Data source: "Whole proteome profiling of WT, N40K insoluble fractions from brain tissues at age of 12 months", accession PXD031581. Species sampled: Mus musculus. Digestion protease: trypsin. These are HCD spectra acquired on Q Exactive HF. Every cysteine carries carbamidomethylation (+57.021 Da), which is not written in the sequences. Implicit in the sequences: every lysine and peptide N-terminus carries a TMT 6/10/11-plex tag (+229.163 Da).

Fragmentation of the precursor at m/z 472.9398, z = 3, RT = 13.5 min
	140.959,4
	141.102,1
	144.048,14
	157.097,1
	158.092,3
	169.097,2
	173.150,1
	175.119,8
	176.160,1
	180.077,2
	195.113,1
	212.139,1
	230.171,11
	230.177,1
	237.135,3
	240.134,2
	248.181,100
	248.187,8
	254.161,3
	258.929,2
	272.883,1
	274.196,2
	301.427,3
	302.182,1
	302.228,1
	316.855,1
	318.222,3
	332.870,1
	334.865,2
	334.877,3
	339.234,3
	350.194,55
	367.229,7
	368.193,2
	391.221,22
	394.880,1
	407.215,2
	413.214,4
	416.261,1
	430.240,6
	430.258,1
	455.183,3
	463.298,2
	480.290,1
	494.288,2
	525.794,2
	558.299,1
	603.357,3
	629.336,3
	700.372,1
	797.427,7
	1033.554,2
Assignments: y1 = 175.119, y4 = 430.240, y5 = 558.299, y6 = 629.336, y7 = 700.372, y8 = 797.427, y10²⁺ = 525.794, b1 = 367.229, b6²⁺ = 430.258, b7²⁺ = 494.288, y1-NH3 = 158.092, y4-NH3 = 413.214, y10-NH3 = 1033.554, b3-NH3 = 603.357, b3-NH3²⁺ = 302.182, a1 = 339.234, whole tag = 230.171
Sequence: HPRPAAQPSAR - almost certain, 99%
Modifications: only the fixed ones
Elemental formula: C58[13C]4H102N21[15N]O16
Monoisotopic mass: 1415.7949 Da
Error: +1.9 ppm
Backbone bonds with an ion: 7 of 10
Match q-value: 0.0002
Protein match: Mitochondrial carrier homolog 1 (Mtch1, Q791T5)
Protein positions: 53-63
Protein's organism: Mus musculus
Residues the ladder does not order: P2-R3, P8-A10